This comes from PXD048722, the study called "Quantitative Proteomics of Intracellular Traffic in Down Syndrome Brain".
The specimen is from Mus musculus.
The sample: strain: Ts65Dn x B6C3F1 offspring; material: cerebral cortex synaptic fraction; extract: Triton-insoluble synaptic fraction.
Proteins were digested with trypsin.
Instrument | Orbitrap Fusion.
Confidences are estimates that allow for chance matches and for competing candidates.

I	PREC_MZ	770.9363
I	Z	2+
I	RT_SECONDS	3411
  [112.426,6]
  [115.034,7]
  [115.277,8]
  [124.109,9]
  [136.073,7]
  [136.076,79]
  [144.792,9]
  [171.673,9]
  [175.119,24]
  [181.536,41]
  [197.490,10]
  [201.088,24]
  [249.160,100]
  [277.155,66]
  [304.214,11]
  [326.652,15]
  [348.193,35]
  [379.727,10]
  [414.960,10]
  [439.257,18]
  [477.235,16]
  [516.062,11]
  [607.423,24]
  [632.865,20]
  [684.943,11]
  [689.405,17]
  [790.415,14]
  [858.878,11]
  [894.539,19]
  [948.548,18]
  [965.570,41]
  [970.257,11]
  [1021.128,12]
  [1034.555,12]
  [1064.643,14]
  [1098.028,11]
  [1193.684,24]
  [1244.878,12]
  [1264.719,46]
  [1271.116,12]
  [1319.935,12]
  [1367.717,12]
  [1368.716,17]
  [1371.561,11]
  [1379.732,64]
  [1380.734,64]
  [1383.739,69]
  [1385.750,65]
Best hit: YLAEVATGEK(tmtpro)R (prob. 99%)
Molecular formula: C62[13C]7H114N16[15N]2O21
Monoisotopic mass: 1539.8581 Da
Error: -0.1 ppm
Matched intensity: 50%
Bonds covered: 8 of 10
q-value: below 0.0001
Residues the ladder does not order: T7-E9
Annotated peaks: Y immonium 136.08 | y1 175.12 | internal-AE 201.09 | a2 249.16 | b2 277.16 | b3 348.19 | y5-17(2+) 439.26 | b4 477.24 | y2 607.42 | y9(2+) 632.87 | y10(2+) 689.41 | y5 894.54 | y6-17 948.55 | y6 965.57 | y7 1064.64 | y8 1193.68 | y9 1264.72